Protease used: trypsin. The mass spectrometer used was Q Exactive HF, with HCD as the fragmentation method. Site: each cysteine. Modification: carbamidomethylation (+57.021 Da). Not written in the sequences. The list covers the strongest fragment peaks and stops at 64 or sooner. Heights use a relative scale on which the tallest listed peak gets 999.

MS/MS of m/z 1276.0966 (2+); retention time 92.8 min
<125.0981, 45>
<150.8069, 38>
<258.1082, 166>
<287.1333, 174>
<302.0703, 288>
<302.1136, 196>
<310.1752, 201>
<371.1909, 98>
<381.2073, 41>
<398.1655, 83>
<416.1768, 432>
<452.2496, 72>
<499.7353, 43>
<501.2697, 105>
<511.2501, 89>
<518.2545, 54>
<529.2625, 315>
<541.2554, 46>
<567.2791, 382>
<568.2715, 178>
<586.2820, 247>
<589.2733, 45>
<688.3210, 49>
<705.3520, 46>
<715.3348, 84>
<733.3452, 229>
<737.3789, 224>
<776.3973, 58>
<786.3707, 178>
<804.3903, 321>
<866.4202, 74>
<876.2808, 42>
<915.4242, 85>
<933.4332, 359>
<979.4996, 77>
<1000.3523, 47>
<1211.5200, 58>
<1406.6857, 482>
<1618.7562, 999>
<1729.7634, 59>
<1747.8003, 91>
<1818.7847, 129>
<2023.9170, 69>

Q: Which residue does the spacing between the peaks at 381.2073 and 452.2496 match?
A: Taking the difference yields 71.0423, in agreement with alanine (A), residue mass 71.0371.

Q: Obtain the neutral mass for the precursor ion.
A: First m/z − 1.00728, then × 2: 2550.179 Da.

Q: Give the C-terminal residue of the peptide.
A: K, lysine.

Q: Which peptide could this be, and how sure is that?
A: SAQELGFAEPDPTNDIEGIDAAYK
Probability correct: 0.99
Alternative assignments: none found

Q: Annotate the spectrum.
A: 1618.7562 -> y15; 1406.6857 -> y13; 416.1768 -> b4; 567.2791 -> y5; 933.4332 -> b9; 804.3903 -> b8; 529.2625 -> b5; 586.2820 -> b6; 733.3452 -> b7; 737.3789 -> y7; 310.1752 -> y2; 786.3707 -> b8-H2O; 568.2715 -> b6-H2O; 287.1333 -> b3; 258.1082 -> internal-QE; 501.2697 -> a5; 371.1909 -> internal-QEL; 1747.8003 -> y16; 511.2501 -> b5-H2O; 915.4242 -> b9-H2O; 715.3348 -> b7-H2O; 398.1655 -> b4-H2O; 979.4996 -> y9; 866.4202 -> y8; 452.2496 -> y4; 1729.7634 -> y16-H2O; 776.3973 -> a8; 705.3520 -> a7; 381.2073 -> y3

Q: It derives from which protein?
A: Homoserine dehydrogenase (BSQ49_00345, A0A3Q8CRX6, Liquorilactobacillus hordei), residues 182 to 205.

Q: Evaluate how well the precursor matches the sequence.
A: The expected m/z is 1276.0954, making the error +1.0 ppm.

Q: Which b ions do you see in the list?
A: b3, b4, b5, b6, b7, b8 and b9.